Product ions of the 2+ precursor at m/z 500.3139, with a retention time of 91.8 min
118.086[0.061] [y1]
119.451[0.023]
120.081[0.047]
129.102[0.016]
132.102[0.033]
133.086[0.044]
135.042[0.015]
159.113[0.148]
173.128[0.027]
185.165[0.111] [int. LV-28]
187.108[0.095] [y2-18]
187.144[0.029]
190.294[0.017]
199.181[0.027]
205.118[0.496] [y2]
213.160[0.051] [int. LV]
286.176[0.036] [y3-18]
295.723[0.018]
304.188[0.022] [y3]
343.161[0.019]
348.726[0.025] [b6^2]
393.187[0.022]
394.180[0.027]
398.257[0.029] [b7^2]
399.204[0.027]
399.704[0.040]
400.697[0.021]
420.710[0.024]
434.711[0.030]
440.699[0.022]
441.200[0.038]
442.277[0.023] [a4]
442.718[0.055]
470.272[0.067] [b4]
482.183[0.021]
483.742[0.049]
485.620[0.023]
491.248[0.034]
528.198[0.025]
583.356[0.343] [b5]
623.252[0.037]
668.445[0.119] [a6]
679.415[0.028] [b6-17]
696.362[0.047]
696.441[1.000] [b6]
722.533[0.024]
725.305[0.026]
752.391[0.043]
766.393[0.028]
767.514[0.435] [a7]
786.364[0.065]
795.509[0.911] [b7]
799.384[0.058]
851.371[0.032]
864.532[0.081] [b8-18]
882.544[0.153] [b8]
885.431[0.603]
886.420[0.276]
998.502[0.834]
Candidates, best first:
1. RLAELLVSV (0.99)
Precursor error: +0.8 ppm | Intensity explained: 58% | Backbone bonds with an ion: 5 of 8 | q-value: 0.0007 | Protein: Chaperone Ric-8A (RIC8A, Q9NPQ8) | Location: 45-53 | Species: Homo sapiens | Order not shown by the fragments: R1-E4

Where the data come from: Origin (species): Homo sapiens. Experimental condition: material: primary tumor tissue (colon); clinical group: colorectal adenocarcinoma; extract: HLA class I peptides (W6/32 immunoprecipitation). These are peptides measured without any protease digest. MS/MS acquired on Orbitrap Ascend.